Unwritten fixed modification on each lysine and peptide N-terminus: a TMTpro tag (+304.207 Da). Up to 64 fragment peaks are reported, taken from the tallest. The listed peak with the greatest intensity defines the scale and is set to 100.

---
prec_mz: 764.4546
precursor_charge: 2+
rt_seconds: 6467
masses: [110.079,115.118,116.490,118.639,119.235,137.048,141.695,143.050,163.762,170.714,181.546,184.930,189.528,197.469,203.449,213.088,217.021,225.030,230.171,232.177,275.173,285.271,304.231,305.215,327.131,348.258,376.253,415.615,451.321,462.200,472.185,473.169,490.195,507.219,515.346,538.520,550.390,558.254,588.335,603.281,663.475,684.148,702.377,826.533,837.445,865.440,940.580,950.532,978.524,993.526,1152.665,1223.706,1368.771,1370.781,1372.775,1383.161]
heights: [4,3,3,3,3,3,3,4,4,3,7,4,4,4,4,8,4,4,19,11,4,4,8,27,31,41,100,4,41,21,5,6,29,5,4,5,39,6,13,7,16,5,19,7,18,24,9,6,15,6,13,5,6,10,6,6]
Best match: APDNYIVK
Confidence in the match: secure
Molecular formula: C58[13C]14H116N12[15N]4O19 | Calculated monoisotopic mass: 1526.8954 Da | Precursor mass error: -0.5 ppm | Explained intensity: 69% | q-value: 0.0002 | Protein: ATP-dependent RNA helicase DDX1 (Ddx1, Q91VR5) | Protein's organism: Mus musculus | Measured neutral mass: 1526.895 Da | Residues the ladder does not order: P2-D3
What each peak is:
213.088  internal PD
305.215  intact tag
327.131  internal PDN
348.258  a1+
376.253  b1+
451.321  y1+
490.195  internal PDNY
550.390  y2+
588.335  b3+
603.281  internal PDNYI
663.475  y3+
702.377  b4+
826.533  y4+
837.445  a5+
865.440  b5+
940.580  y5+
950.532  a6+
978.524  b6+
1152.665  y7+

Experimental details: Biological source: Mus musculus. Conditions of this sample: strain: Ts65Dn x B6C3F1 offspring; material: cerebral cortex synaptic fraction; extract: Triton-insoluble synaptic fraction. The enzyme used for digestion was trypsin. Instrument of acquisition: Orbitrap Fusion.